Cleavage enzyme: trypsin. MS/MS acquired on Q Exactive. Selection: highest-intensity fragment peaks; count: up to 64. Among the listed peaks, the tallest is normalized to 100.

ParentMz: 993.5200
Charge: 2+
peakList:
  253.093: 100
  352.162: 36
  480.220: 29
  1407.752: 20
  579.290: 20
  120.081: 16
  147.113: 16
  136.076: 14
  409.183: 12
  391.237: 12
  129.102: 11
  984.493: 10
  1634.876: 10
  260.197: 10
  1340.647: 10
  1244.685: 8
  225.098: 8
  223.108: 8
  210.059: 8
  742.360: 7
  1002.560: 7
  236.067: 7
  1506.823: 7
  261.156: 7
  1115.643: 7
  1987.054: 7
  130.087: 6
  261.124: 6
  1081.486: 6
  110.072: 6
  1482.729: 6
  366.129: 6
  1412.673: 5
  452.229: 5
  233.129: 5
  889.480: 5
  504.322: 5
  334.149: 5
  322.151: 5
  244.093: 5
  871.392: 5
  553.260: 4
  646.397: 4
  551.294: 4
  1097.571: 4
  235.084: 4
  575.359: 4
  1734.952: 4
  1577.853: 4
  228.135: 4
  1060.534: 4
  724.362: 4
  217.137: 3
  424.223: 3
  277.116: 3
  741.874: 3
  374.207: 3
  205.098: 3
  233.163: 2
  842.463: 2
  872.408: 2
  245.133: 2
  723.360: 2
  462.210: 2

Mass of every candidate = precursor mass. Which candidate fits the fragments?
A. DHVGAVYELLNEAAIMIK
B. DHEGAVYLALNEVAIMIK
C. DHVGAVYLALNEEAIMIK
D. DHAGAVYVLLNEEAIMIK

Select A (DHVGAVYELLNEAAIMIK). Matching the b and y ions to the spectrum gives 25 for A, 8 for B, 18 for C and 8 for D.

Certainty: 99%
Peak identities: 253.093: b2; 352.162: b3; 480.220: b5; 1407.752: y12; 579.290: b6; 147.113: y1; 136.076: imm. Y; 409.183: b4; 391.237: y3; 129.102: y1-18; 1634.876: y15; 260.197: y2; 1340.647: b12; 1244.685: y11; 225.098: a2; 742.360: b7; 1002.560: y9; 1506.823: y13; 1115.643: y10; 130.087: y1-17; 110.072: imm. H; 1482.729: b14; 452.229: a5; 889.480: y8; 504.322: y4; 334.149: b3-18; 244.093: internal-NE; 871.392: b8; 646.397: y6; 551.294: a6; 1097.571: b10; 235.084: b2-18; 575.359: y5; 1577.853: y14; 228.135: internal-LN; 217.137: internal-IM-28; 741.874: b14^2; 374.207: y3-17; 245.133: internal-IM; 462.210: b5-18